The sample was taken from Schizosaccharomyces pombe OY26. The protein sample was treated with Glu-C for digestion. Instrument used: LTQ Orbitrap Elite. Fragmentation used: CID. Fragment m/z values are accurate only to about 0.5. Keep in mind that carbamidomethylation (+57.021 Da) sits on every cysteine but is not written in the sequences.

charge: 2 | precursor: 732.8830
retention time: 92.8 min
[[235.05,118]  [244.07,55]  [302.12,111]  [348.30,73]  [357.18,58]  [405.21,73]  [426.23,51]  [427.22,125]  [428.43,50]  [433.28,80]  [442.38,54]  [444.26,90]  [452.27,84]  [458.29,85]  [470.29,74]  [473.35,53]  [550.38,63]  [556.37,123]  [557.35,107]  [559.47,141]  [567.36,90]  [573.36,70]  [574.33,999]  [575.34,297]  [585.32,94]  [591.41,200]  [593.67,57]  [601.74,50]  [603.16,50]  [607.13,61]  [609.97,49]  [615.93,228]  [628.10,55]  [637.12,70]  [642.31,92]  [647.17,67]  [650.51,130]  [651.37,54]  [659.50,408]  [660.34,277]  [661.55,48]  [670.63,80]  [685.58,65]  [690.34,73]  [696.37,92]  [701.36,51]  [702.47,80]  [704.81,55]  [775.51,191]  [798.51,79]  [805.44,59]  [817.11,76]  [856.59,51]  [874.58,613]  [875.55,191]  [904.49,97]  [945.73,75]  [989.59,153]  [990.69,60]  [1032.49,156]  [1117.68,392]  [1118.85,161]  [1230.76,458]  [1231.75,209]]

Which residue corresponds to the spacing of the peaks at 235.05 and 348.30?
The gap comes to 113.25. The residue that fits is leucine or isoleucine (L/I), residue mass 113.08.

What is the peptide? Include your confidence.
ATFIKVDVDQLSE (prob. 99%)

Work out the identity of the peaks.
{"y2 +SE": 235.05, "y3 +L": 348.30, "y5 +DQ": 591.41, "y6 +V": 690.34, "y7 +D": 805.44, "y8 +V": 904.49, "y9 +K": 1032.49, "b4": 433.28, "b7 +KVD": 775.51, "b8 +V": 874.58, "b9 +D": 989.59, "b10 +Q": 1117.68, "b10^2": 559.47, "b11 +L": 1230.76, "b11^2": 615.93, "b12^2 +S": 659.50, "y4-H2O": 458.29, "y5-NH3": 574.33, "b3-H2O": 302.12, "b8-H2O": 856.59, "a4": 405.21, "y5-NH3 M+1": 575.34, "b8 M+1": 875.55, "b9 M+1": 990.69, "b10 M+1": 1118.85, "b11 M+1": 1231.75}

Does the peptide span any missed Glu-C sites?
No missed cleavages.